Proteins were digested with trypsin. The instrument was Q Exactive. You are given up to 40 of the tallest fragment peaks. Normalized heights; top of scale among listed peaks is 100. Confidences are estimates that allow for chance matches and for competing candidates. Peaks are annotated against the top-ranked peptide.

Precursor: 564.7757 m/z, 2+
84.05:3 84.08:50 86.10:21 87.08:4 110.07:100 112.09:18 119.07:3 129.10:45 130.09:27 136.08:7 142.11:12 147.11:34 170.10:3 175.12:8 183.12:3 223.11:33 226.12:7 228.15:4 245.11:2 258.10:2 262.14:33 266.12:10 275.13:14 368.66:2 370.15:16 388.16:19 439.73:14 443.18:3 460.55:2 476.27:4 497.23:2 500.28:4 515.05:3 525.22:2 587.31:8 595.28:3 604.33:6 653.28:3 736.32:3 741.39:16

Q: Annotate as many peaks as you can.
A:
* 147.11 = y1 +K
* 262.14 = y2 +D
* 476.27 = y4 +TI
* 604.33 = y5 +Q
* 741.39 = y6 +H
* 439.73 = y7++ +H
* 388.16 = b3 +SYH
* 525.22 = b4 +H
* 653.28 = b5 +Q
* 129.10 = y1-H2O
* 130.09 = y1-NH3
* 245.11 = y2-NH3
* 587.31 = y5-NH3
* 370.15 = b3-H2O
* 736.32 = b6-H2O
* 368.66 = b6-H2O++
* 223.11 = a2
* 497.23 = a4
* 266.12 = int HQ
* 275.13 = int HH
* 84.05 = imm. Q-NH3
* 84.08 = imm. K-NH3
* 86.10 = imm. L/I
* 110.07 = imm. H
* 136.08 = imm. Y

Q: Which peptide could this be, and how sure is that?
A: SYHHQTIDK (near certain, 99%)

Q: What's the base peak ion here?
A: m/z: 110.07 | Ion: imm. H | Description: the immonium ion of histidine